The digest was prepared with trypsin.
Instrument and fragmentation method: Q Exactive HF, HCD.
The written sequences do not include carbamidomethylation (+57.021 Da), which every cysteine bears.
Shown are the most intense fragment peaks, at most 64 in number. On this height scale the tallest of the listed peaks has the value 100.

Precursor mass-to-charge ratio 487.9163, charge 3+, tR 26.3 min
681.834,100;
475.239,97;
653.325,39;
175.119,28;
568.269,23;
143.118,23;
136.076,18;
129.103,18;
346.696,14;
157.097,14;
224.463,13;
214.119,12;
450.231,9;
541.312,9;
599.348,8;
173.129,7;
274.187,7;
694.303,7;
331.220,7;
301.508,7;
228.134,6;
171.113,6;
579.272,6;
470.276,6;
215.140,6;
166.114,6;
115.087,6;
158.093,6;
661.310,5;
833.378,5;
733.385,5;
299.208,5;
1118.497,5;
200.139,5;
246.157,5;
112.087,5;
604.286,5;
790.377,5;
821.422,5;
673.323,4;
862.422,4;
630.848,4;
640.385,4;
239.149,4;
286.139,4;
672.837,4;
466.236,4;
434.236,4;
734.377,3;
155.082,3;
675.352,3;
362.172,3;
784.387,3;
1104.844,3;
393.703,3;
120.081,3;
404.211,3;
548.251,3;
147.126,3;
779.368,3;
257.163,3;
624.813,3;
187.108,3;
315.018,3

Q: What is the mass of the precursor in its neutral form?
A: M = (m/z − 1.00728) × 3 = 1460.727 Da.

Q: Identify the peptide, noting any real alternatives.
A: VGGIADVRDETSSR (99%)

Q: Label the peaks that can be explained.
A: R-NH3 immonium at 112.09, a2 at 129.10, internal-GI-CO at 143.12, b2 at 157.10, y1-NH3 at 158.09, internal-GI at 171.11, y1 at 175.12, b3 at 214.12, internal-GGI at 228.13, internal-ADV at 286.14, y4 at 450.23, y8-H2O++ at 466.24, y8++ at 475.24, y10++ at 568.27, y5 at 579.27, y11++ at 624.81, y12++ at 653.33, y13-NH3++ at 673.32, y13++ at 681.83, y6 at 694.30, y7-NH3 at 833.38

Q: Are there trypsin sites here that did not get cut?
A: Count: 1. Location: after R8.

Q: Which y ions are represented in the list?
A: y1, y4, y5, y6, y8, y10, y11, y12 and y13.